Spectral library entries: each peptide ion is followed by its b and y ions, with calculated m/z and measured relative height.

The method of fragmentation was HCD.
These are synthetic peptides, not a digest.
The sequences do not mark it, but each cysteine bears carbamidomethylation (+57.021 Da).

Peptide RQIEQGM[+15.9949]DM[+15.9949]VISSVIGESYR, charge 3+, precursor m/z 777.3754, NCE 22
175.119 [3] y1
338.182 [4] y2
362.685 [2] y6^2
398.251 [4] b3
425.214 [13] y3
430.208 [1] b7^2
487.722 [5] b8^2
499.251 [2] y9^2
527.294 [6] b4
554.257 [12] y4
555.793 [6] y10^2
561.239 [28] b9^2
605.327 [1] y11^2
610.774 [57] b10^2
611.278 [100] y5
655.352 [7] b5
667.316 [52] b11^2
678.845 [3] y12^2
710.832 [25] b12^2
724.362 [77] y6
754.348 [7] b13^2
803.882 [14] b14^2
823.431 [13] y7
838.387 [3] y15^2
859.409 [3] b7
860.424 [18] b15^2
888.935 [5] b16^2
902.416 [2] y16^2
910.463 [21] y8
953.456 [4] b17^2
974.436 [4] b8
996.972 [2] b18^2
997.495 [56] y9
1110.579 [21] y10
1121.471 [3] b9
1209.647 [3] y11
1220.540 [12] b10
1333.624 [4] b11

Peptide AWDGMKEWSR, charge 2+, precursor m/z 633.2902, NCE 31
175.119 [22] y1
258.124 [36] b2
262.151 [4] y2
447.219 [31] y7^2
448.230 [21] y3
504.732 [36] y8^2
577.273 [26] y4
597.772 [33] y9^2
705.368 [39] y5
836.408 [18] y6
893.430 [63] y7
1008.457 [100] y8

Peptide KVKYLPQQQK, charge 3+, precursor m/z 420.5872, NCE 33
147.113 [13] y1
228.171 [11] b2
260.168 [1] b4^2
275.171 [7] y2
314.674 [38] y5^2
316.710 [3] b5^2
356.266 [5] b3
365.237 [5] b6^2
403.230 [13] y3
429.266 [2] b7^2
493.295 [2] b8^2
516.795 [2] y8^2
519.329 [7] b4
531.289 [18] y4
566.330 [2] y9^2
628.341 [100] y5
632.413 [9] b5
741.425 [7] y6
857.524 [2] b7
904.489 [7] y7

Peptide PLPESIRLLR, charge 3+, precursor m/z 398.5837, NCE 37
175.119 [39] y1
211.144 [9] b2
279.198 [1] y4^2
288.203 [5] y2
335.740 [3] y5^2
379.256 [31] y6^2
401.287 [10] y3
443.777 [13] y7^2
453.774 [1] b8^2
492.303 [100] y8^2
548.846 [10] y9^2
670.472 [1] y5
757.504 [2] y6
793.457 [1] b7
886.547 [2] y7
983.600 [1] y8

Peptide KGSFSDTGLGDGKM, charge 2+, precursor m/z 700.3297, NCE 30
150.058 [8] y1
186.124 [100] b2
273.156 [9] b3
278.153 [27] y2
335.175 [58] y3
420.224 [13] b4
450.202 [14] y4
507.223 [32] y5
620.307 [8] y6
622.283 [32] b6
625.804 [9] b13^2
677.329 [16] y7
723.331 [14] b7
778.376 [31] y8
780.352 [24] b8
893.436 [51] b9
950.458 [21] b10
980.435 [20] y10
1065.485 [62] b11
1122.506 [38] b12
1127.504 [9] y11
1214.536 [13] y12
1250.601 [3] b13
1271.557 [23] y13

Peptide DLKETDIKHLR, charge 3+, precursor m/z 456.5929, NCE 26
175.119 [5] y1
213.135 [13] y3^2
229.118 [5] b2
277.182 [10] y4^2
288.203 [5] y2
333.724 [100] y5^2
357.213 [2] b3
391.238 [2] y6^2
425.262 [41] y3
441.761 [8] y7^2
486.256 [5] b4
506.283 [25] y8^2
553.357 [11] y4
570.330 [62] y9^2
587.304 [10] b5
626.872 [2] y10^2
666.441 [3] y5
702.330 [46] b6
781.468 [2] y6
815.415 [6] b7
882.516 [3] y7
943.509 [3] b8
1011.558 [2] y8

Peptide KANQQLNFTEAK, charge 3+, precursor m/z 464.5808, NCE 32
147.113 [98] y1
200.139 [35] b2
218.150 [93] y2
221.624 [33] b4^2
285.653 [21] b5^2
314.182 [27] b3
342.195 [6] b6^2
347.193 [52] y3
442.241 [49] b4
448.240 [89] y4
570.299 [92] b5
595.309 [85] y5
709.352 [100] y6
797.426 [11] b7
822.436 [17] y7

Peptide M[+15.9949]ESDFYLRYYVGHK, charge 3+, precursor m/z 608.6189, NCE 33
147.113 [37] y1
220.634 [1] y4^2
277.085 [23] b2
284.172 [17] y2
341.193 [23] y3
364.117 [4] b3
440.262 [11] y4
461.748 [11] y7^2
479.144 [3] b4
518.290 [28] y8^2
529.734 [2] b8^2
599.822 [48] y9^2
611.266 [2] b9^2
673.356 [54] y10^2
730.870 [29] y11^2
766.388 [14] y6
774.386 [100] y12^2
838.907 [30] y13^2
922.489 [3] y7
1035.573 [3] y8
1540.678 [3] b12

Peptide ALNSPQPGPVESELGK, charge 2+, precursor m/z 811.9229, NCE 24
147.113 [3] y1
185.128 [9] b2
204.134 [13] y2
299.171 [15] b3
317.218 [7] y3
386.203 [37] b4
446.261 [3] y4
483.256 [4] b5
506.769 [3] y10^2
533.293 [8] y5
570.798 [2] y11^2
611.315 [36] b6
619.325 [70] y12^2
662.336 [7] y6
662.841 [25] y13^2
708.367 [2] b7
719.862 [16] y14^2
761.404 [1] y7
765.389 [4] b8
776.404 [2] y15^2
858.457 [7] y8
915.478 [6] y9
961.510 [3] b10
1012.531 [100] y10
1090.553 [3] b11
1140.589 [4] y11
1177.585 [1] b12
1237.642 [54] y12
1306.627 [3] b13
1324.674 [9] y13
1419.711 [4] b14
1438.717 [3] y14
1476.733 [1] b15

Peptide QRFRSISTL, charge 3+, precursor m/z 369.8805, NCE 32
132.102 [100] y1
233.150 [8] y2
285.167 [6] b2
294.672 [34] b4^2
320.182 [1] y3
338.188 [66] b5^2
394.730 [20] b6^2
432.235 [2] b3
438.246 [48] b7^2
488.770 [17] b8^2
675.369 [3] b5
875.485 [2] b7